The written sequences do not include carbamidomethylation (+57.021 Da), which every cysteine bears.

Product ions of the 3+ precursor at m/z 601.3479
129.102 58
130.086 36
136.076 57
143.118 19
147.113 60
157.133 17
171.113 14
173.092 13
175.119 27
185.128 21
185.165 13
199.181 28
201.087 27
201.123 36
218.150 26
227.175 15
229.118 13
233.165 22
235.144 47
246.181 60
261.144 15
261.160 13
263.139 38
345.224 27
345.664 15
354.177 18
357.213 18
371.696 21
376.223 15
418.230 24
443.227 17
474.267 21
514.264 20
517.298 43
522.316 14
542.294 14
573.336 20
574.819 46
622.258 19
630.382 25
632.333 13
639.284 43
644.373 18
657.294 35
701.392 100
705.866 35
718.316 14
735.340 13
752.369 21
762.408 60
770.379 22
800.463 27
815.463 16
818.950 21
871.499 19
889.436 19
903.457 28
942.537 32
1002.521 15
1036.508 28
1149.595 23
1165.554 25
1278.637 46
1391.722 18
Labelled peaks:
175.119,y1 +R
345.224,y3 +GI
474.267,y4 +E
573.336,y5 +V
644.373,y6 +A
701.392,y7 +G
800.463,y8 +V
871.499,y9 +A
942.537,y10 +A
263.139,b2 +YV
376.223,b3 +I
235.144,a2
136.076,Y immonium
Top candidate: YVIIGNSIAAVGAVEGIR [confident]
Modifications: none
Calculated monoisotopic mass: 1801.0098 Da
Precursor error: +6.7 ppm
Explained intensity: 26%
Bond coverage: 11 of 17
Residues whose order the peaks leave open: Y1-V2, I4-I8, G16-I17

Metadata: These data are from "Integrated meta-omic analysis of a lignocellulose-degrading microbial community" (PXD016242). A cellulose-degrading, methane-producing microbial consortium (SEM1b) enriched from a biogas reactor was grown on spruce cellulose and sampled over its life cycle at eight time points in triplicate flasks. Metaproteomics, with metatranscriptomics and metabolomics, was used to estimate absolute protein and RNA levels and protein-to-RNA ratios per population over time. Sample conditions: organism: SEM1b microbial consortium (Ruminiclostridium thermocellum, Coprothermobacter proteolyticus, Methanothermobacter thermautotrophicus and others); material: cells from culture; medium: spruce cellulose medium; time: 23 h. Protein cleavage by trypsin. Instrument used: Q Exactive. Fragmentation used: HCD.